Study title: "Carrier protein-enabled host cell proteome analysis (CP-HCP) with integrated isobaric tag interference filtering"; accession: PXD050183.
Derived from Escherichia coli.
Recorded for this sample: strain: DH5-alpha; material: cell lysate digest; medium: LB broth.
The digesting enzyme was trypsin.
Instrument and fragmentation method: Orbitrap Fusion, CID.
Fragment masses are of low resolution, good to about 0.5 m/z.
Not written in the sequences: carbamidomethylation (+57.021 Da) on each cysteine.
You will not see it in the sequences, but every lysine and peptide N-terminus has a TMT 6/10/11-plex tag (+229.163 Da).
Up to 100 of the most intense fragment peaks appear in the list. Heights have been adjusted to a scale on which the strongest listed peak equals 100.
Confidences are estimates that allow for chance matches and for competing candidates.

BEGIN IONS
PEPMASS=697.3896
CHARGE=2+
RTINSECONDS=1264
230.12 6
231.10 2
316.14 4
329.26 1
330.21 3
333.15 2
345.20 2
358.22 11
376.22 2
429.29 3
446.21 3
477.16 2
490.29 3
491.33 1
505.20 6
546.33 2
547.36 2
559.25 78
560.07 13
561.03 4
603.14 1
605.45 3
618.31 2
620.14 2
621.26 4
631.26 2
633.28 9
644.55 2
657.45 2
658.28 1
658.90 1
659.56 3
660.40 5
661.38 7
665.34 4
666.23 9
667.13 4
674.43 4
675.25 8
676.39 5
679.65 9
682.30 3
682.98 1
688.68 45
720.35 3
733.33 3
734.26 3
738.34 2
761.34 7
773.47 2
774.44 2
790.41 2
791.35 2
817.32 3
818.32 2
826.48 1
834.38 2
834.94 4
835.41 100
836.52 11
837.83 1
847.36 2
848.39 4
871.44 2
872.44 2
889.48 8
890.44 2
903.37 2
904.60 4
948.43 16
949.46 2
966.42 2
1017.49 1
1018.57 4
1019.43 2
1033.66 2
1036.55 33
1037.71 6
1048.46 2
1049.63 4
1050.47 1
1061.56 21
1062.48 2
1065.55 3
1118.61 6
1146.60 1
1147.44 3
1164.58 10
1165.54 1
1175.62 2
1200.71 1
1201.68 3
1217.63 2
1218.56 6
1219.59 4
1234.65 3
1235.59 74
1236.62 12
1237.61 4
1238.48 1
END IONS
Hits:
- QFQSDILGTR	secure, 99%
Mods: only the fixed ones | Elemental formula: C58[13C]4H101N16[15N]O19 | Calculated mass: 1392.7564 Da | Error: +5.9 ppm | Explained intensity: 59% | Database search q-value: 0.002 | Taxon: Escherichia coli | Measured neutral mass: 1392.765 Da | Stretches of unproven order: none
Ion assignments: 446.21 -> y4; 559.25 -> y5; 674.43 -> y6; 761.34 -> y7; 889.48 -> y8; 1036.55 -> y9; 358.22 -> b1; 505.20 -> b2; 633.28 -> b3; 720.35 -> b4; 835.41 -> b5; 948.43 -> b6; 1061.56 -> b7; 1118.61 -> b8; 1219.59 -> b9; 316.14 -> y3-NH3; 429.29 -> y4-NH3; 1018.57 -> y9-H2O; 817.32 -> b5-H2O; 1201.68 -> b9-H2O; 330.21 -> a1; 688.68 -> p-H2O^2; 560.07 -> y5 iso1; 836.52 -> b5 iso1; 890.44 -> y8 iso1; 949.46 -> b6 iso1; 1019.43 -> y9-H2O iso1; 1037.71 -> y9 iso1; 1062.48 -> b7 iso1